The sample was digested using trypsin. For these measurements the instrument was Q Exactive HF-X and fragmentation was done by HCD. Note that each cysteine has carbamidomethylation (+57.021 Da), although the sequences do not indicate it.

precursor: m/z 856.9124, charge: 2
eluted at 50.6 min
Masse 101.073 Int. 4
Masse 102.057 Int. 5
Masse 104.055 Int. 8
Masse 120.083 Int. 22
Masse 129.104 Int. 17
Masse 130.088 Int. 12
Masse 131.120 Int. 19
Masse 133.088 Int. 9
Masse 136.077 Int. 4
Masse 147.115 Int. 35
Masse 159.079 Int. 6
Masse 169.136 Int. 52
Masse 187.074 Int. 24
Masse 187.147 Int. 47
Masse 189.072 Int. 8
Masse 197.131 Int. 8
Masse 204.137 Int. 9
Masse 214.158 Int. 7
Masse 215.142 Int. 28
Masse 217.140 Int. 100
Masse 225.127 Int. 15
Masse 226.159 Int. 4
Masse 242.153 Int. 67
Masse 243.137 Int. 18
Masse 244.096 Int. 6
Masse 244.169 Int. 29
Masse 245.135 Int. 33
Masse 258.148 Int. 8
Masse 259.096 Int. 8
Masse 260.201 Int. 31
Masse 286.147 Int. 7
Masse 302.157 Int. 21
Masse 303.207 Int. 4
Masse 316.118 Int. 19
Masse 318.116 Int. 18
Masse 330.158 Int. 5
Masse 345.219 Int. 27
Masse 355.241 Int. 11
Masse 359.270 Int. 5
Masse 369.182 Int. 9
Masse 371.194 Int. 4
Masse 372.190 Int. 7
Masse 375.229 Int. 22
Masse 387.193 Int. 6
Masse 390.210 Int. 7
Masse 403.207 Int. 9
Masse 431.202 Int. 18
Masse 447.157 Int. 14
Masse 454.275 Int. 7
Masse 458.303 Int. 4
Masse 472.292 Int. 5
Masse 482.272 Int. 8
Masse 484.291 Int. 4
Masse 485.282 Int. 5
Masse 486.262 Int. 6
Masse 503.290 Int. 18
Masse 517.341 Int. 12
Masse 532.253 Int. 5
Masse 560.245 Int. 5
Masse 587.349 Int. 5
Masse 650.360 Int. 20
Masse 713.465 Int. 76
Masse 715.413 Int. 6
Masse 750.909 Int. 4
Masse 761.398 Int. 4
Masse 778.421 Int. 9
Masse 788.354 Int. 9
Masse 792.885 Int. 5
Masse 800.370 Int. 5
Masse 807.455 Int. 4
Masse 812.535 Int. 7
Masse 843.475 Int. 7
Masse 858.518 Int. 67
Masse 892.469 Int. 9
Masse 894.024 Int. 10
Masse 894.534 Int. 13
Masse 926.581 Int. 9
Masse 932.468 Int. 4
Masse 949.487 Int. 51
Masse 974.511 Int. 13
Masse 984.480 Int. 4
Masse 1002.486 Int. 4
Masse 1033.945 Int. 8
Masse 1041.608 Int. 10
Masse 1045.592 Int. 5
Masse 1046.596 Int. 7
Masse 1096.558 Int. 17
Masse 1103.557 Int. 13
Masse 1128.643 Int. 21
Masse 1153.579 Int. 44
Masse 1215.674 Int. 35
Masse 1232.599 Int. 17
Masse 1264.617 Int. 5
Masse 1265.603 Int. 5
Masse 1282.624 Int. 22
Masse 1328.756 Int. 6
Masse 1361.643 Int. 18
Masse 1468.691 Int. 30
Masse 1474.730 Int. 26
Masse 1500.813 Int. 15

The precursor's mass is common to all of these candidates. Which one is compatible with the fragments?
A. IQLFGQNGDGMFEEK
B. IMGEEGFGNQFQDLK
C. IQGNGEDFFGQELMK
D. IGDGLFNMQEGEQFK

B
b and y ions with a match: 4 for A, 17 for B, 3 for C and 2 for D.

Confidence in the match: confident, 99%
Labelled peaks: 147.115 is y1; 260.201 is y2; 375.229 is y3; 503.290 is y4; 650.360 is y5; 778.421 is y6; 892.469 is y7; 949.487 is y8; 1096.558 is y9; 1153.579 is y10; 1282.624 is y11; 1468.691 is y13; 800.370 is y14^2; 245.135 is b2; 302.157 is b3; 431.202 is b4; 560.245 is b5; 129.104 is y1-H2O; 130.088 is y1-NH3; 485.282 is y4-H2O; 486.262 is y4-NH3; 761.398 is y6-NH3; 932.468 is y8-NH3; 1264.617 is y11-H2O; 1265.603 is y11-NH3; 217.140 is a2; 403.207 is a4; 532.253 is a5; 316.118 is internal GEE; 318.116 is internal MGE; 447.157 is internal MGEE; 101.073 is imm. Q; 102.057 is imm. E; 104.055 is imm. M; 120.083 is imm. F
Apparently also in the isolation window: TLNGLSSDNVPVGTVLK [z=2] - 215.142 is b2; 359.270 is y3; 517.341 is y5; 713.465 is y7; 812.535 is y8; 926.581 is y9; 1041.608 is y10; 1128.643 is y11; 1215.674 is y12; 1328.756 is y13